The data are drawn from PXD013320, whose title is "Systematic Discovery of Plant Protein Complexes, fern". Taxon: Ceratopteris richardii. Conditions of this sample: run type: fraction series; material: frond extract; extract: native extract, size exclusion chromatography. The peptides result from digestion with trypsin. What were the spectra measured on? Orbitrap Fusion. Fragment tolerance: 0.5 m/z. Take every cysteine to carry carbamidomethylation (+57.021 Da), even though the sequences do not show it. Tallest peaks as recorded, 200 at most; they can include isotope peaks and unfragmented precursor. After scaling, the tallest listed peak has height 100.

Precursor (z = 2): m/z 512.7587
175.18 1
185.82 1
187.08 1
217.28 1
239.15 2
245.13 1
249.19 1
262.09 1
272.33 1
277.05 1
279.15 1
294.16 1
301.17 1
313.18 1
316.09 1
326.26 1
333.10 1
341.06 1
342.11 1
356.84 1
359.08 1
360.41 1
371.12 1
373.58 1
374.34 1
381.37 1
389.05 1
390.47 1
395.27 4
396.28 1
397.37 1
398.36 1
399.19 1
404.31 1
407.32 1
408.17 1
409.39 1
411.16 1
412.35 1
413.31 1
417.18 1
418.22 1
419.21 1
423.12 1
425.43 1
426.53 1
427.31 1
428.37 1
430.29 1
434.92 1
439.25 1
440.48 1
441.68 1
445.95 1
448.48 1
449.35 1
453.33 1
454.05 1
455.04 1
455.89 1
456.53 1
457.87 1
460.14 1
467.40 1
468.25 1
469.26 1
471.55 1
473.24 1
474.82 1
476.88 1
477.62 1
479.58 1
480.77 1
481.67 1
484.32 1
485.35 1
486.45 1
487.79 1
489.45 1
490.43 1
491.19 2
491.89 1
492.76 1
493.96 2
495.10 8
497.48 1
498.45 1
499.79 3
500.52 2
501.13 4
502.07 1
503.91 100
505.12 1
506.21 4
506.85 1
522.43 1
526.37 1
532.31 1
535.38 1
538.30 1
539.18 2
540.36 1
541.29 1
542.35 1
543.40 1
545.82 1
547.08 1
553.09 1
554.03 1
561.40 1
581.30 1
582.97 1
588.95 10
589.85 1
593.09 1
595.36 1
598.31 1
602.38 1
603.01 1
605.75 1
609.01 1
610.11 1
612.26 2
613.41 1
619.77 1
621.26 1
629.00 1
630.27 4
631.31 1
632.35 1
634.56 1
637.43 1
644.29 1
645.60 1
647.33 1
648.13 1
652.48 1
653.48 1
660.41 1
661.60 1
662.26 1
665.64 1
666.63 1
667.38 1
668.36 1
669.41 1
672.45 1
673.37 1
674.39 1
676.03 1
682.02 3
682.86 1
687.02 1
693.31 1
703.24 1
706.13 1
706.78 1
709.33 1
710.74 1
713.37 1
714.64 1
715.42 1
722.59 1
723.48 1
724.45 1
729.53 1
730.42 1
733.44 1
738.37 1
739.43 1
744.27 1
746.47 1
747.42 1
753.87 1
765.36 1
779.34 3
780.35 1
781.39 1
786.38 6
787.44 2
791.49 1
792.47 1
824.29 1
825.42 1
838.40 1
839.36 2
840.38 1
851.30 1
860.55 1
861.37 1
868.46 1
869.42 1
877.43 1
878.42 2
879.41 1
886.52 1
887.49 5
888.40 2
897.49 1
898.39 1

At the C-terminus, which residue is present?
K, lysine.

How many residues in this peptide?
Residue count: 8.

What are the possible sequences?
1. HTLYDTFK (confident)

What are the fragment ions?
239.15: b2, 395.27: y3, 396.28: y3 iso1, 503.91: precursor-H2O++, 612.26: b5-H2O, 630.27: b5, 631.31: b5 iso1, 786.38: y6, 787.44: y6 iso1, 887.49: y7, 888.40: y7 iso1

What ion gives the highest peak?
You are looking at precursor-H2O++ at m/z 503.91, which corresponds to the whole peptide after loss of water.

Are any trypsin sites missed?
It has none.

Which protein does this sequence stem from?
Peptidase C14 caspase domain-containing protein (KP509_03G019800, A0A8T2V0Q3), residues 234 to 241; it is shared, with other genes numbering 2.

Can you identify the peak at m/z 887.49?
Peak at m/z 887.49, assigned y7: the last 7 residues (TLYDTFK), charge 1+.